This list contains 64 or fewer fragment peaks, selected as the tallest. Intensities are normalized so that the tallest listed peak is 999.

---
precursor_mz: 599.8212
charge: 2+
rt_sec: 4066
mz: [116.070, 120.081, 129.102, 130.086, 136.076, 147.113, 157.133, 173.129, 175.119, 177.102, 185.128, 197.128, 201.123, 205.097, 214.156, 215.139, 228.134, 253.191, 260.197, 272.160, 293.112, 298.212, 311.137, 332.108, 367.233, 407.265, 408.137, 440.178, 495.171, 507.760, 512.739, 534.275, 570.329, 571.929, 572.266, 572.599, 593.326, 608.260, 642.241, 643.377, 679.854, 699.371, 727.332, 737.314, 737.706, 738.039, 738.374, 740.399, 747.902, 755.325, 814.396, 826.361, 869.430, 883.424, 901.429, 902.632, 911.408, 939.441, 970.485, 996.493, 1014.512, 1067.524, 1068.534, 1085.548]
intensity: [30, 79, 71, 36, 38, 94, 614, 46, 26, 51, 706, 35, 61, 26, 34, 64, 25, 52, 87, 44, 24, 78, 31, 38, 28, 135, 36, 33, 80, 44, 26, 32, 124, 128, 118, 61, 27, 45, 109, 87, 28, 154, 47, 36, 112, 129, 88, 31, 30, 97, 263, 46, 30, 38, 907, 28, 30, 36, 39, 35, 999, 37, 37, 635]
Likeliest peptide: IALSDEYFIK (99%)
Theoretical neutral mass: 1197.6281 Da; Precursor mass error: -0.2 ppm; Explained intensity: 75%; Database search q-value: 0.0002; Measured neutral mass: 1197.628 Da
Ion assignments: 120.081 imm F, 129.102 y(1)-18, 130.086 y(1)-17, 136.076 imm Y, 147.113 y(1), 157.133 a(2), 173.129 internal-LS-28, 185.128 b(2), 201.123 internal-LS, 260.197 y(2), 272.160 internal-ALS, 293.112 internal-EY, 298.212 b(3), 311.137 internal-YF, 332.108 internal-SDE, 367.233 b(4)-18, 407.265 y(3), 408.137 internal-DEY, 440.178 internal-EYF, 495.171 internal-SDEY, 507.760 y(8)^2, 534.275 y(9)-18^2, 570.329 y(4), 699.371 y(5), 814.396 y(6), 883.424 y(7)-18, 901.429 y(7), 939.441 b(8), 1014.512 y(8), 1085.548 y(9)

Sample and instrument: The enzyme used for digestion was trypsin. The fragmentation method was HCD, and the measurements were made on LTQ Orbitrap.